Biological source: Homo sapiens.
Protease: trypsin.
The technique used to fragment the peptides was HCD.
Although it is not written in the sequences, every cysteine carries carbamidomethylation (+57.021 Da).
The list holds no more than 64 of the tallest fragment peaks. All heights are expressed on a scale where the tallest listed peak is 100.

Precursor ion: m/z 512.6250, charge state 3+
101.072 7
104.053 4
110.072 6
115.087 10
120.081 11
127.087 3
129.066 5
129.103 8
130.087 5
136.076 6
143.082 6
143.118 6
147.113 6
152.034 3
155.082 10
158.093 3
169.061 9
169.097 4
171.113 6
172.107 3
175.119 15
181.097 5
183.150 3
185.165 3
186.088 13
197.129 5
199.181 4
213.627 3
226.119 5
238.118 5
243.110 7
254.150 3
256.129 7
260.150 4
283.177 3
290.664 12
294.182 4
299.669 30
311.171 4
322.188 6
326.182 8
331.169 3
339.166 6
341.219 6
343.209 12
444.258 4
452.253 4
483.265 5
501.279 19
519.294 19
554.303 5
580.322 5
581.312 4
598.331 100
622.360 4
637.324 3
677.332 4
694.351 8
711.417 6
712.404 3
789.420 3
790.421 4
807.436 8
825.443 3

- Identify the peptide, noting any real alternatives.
  GQGLTGPTLLPGTPAR
Estimated probability: 0.99
Other candidates: -

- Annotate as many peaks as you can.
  [(101.07, "Q immonium"), (127.09, "int. GP-CO"), (143.12, "int. GL-CO"), (155.08, "int. GP"), (158.09, "a2"), (169.06, "b2-NH3"), (169.10, "int. PA"), (171.11, "int. GL"), (172.11, "y3^2+"), (175.12, "y1"), (186.09, "b2"), (213.63, "y4-H2O^2+"), (238.12, "int. TGP-H2O"), (243.11, "b3"), (256.13, "int. TGP"), (290.66, "y6-H2O^2+"), (299.67, "y6^2+"), (326.18, "y3-NH3"), (339.17, "b4-NH3"), (343.21, "y3"), (444.26, "y4"), (483.27, "y5-H2O"), (501.28, "y5"), (580.32, "y6-H2O"), (598.33, "y6"), (694.35, "b8-H2O"), (711.42, "y7"), (807.44, "b9-H2O"), (825.44, "b9")]

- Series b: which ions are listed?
  b2, b3 and b9.

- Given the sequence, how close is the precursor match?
  Computed m/z 512.6229, giving +4.2 ppm error.